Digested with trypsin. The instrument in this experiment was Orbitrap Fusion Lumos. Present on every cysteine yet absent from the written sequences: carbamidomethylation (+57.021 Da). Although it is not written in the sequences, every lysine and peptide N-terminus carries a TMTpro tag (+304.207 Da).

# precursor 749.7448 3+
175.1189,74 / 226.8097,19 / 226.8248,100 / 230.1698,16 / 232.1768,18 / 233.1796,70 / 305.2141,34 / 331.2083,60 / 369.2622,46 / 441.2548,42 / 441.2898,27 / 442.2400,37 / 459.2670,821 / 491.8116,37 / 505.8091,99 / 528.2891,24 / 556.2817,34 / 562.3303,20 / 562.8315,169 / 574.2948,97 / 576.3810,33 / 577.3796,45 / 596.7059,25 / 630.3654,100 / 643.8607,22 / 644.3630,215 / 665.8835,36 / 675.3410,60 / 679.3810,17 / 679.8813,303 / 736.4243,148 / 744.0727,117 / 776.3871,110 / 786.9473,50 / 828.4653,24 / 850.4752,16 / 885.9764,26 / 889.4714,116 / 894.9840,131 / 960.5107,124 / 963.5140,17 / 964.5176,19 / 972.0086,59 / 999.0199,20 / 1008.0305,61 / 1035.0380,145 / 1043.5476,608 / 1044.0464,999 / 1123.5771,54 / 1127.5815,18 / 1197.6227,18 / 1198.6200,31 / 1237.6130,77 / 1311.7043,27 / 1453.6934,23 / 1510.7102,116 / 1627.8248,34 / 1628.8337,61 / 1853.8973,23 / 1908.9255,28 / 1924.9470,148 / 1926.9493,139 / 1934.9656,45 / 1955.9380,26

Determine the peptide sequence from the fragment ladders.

The precursor sits at m/z 749.7448 with charge 3+, so the neutral mass is 2246.213 Da.

From a start of water plus a proton (19.018), the y ions read from the C-terminal end:
y1 175.1189: +156.1011 = R
y? 331.2083: +156.0894 = maybe R, or G + V; order not shown
y? 459.2670: +128.0587 = Q
y? 574.2948: +115.0278 = a mass that would fit D
y? 675.3410: +101.0462 = T
y? 776.3871: +101.0461 = T
y? 889.4714: +113.0843 = L/I
y? 960.5107: +71.0393 = A
y? 1123.5771: +163.0664 = Y
y? 1237.6130: +114.0359 = N
y? 1453.6934: +216.0804 = maybe D + T, or E + S; order not shown
y? 1510.7102: +57.0168 = G
Delta (MH+ - last y): 736.51 = K(+304.21) with the terminal +304.21

That gives KG{216.0804}NYALTT{115.0278}Q{156.0894}R; these steps do not settle the rest. Each L may be isoleucine.

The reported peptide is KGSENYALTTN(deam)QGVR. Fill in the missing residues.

SE weighs 216.075, for the gap of 216.0804.
N(deam) weighs 115.027, for the gap of 115.0278.
GV weighs 156.090, for the gap of 156.0894.
Total: 2246.215 Da calculated, 2246.213 Da from the precursor.

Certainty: very high, 99%
Peak assignments: {"175.1189": "y1", "331.2083": "y3", "459.2670": "y4", "574.2948": "y5", "675.3410": "y6", "776.3871": "y7", "889.4714": "y8", "960.5107": "y9", "1123.5771": "y10", "1237.6130": "y11", "1453.6934": "y13", "1510.7102": "y14", "369.2622": "b1 2+", "441.2898": "b3 2+", "505.8091": "b4 2+", "562.8315": "b5 2+", "644.3630": "b6 2+", "679.8813": "b7 2+", "736.4243": "b8 2+", "786.9473": "b9 2+", "894.9840": "b11 2+", "441.2548": "y4-H2O", "442.2400": "y4-NH3", "828.4653": "b10-H2O 2+", "885.9764": "b11-H2O 2+", "744.0727": "parent-NH3 3+", "305.2141": "cleaved tag"}